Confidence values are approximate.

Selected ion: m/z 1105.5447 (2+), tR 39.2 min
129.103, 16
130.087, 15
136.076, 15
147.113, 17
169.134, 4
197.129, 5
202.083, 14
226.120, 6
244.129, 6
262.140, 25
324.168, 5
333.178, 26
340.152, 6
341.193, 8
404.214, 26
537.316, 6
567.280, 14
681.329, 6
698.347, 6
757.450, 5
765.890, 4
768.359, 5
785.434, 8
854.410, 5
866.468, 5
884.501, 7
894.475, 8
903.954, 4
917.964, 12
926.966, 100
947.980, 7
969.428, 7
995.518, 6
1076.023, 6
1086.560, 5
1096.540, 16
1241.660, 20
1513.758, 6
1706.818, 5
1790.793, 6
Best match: [Acetyl]-SLDPSRPVTFVSNSNYAADK
Reliability: 99%
Mods: acetylation on the N-terminus | Elemental formula: C96H148N26O34 | Precursor error: +4.4 ppm | Share of listed intensity explained: 83% | Bond coverage: 12 of 19 | Species: Homo sapiens | Residues whose order the peaks leave open: S1-D3, P4-R6, P7-V8, F10-V11, S12-N13
Labelled peaks:
147.113: y1
262.140: y2
333.178: y3
404.214: y4
567.280: y5
681.329: y6
768.359: y7
969.428: y9
926.966: y17++
698.347: b6
894.475: b8
995.518: b9
1241.660: b11
903.954: b16++
129.103: y1-H2O
130.087: y1-NH3
244.129: y2-H2O
917.964: y17-H2O++
340.152: b3-H2O
1096.540: prec-H2O++
169.134: internal-PV-CO
197.129: internal-PV
202.083: internal-SN
341.193: internal-PSR
537.316: internal-PSRPV
136.076: imm Y

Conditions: The sample derives from Homo sapiens. Enzymatic digestion was performed using trypsin. Dissociation method: HCD.